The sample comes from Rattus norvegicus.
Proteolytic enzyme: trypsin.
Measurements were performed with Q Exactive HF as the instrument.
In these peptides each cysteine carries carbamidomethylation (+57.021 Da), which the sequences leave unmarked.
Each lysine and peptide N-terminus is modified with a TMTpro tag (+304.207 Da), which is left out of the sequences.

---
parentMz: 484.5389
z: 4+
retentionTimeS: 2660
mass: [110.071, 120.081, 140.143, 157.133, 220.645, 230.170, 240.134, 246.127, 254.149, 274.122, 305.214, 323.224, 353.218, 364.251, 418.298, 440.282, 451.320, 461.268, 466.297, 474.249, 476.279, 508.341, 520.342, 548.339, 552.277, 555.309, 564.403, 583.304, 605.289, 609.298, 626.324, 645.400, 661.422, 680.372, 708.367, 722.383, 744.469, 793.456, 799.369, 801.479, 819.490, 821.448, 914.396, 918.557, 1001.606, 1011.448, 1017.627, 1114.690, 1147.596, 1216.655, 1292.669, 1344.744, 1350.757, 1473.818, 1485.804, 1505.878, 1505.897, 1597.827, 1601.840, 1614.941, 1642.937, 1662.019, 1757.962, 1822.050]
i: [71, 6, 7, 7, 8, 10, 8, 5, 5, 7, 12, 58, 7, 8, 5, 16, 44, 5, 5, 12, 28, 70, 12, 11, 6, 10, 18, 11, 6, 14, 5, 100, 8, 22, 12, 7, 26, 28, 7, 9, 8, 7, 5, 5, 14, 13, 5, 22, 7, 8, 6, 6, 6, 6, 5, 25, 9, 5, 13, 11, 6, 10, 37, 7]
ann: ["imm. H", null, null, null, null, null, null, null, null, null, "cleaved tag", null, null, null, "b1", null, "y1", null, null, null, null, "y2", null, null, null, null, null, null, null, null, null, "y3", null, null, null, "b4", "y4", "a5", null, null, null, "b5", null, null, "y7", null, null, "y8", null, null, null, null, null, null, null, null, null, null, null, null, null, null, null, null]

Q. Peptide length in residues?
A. It has 13 residues.

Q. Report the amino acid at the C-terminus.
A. Lysine, written K.

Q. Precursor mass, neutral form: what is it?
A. Neutral mass = 4 × (m/z − 1.00728) = 1934.126 Da.

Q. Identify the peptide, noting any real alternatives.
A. LCSGVLGTVVHGK
Estimated probability: 99%